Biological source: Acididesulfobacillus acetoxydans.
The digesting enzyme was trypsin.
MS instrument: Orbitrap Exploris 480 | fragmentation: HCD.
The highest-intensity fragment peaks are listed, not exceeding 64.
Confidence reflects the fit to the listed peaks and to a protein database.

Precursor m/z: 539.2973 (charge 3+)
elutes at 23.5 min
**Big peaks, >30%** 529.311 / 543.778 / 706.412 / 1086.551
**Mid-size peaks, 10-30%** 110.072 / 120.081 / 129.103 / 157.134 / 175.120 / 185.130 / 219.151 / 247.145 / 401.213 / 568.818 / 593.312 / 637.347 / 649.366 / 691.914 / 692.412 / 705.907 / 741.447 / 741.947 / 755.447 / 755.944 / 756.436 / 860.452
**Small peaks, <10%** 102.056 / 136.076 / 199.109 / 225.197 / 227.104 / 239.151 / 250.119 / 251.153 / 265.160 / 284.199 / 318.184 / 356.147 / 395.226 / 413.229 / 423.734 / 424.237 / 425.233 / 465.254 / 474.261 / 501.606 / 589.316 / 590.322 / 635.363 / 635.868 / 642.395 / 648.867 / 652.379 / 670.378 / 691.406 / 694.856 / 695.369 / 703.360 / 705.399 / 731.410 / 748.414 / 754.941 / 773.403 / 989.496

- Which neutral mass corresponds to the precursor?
  The value is 1614.870 Da, the product of (m/z − 1.00728) and 3.

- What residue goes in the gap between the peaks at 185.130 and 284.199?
  gap=99.069; residue=valine (V); residue mass=99.068

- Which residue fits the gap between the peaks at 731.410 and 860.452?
  Subtraction gives 129.042, which matches the residue mass of glutamate (E) (129.043).

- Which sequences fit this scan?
  LAVFVPEEAEEKVR (99%)

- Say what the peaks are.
  y1: 175.120
y6: 731.410
y7: 860.452
y8: 989.496
y9: 1086.551
y9^2: 543.778
y10^2: 593.312
y13^3: 501.606
b2: 185.130
b3: 284.199
b7: 756.436
a2: 157.134
int(AVF): 318.184
int(PEE): 356.147
Imm-E: 102.056
Imm-F: 120.081
Likely also present: RFLGDNVQRPLLVLPERK, charge 4, m/z 538.32; its peaks: y4 529.311, b5 589.316, y5 642.395, b6 703.360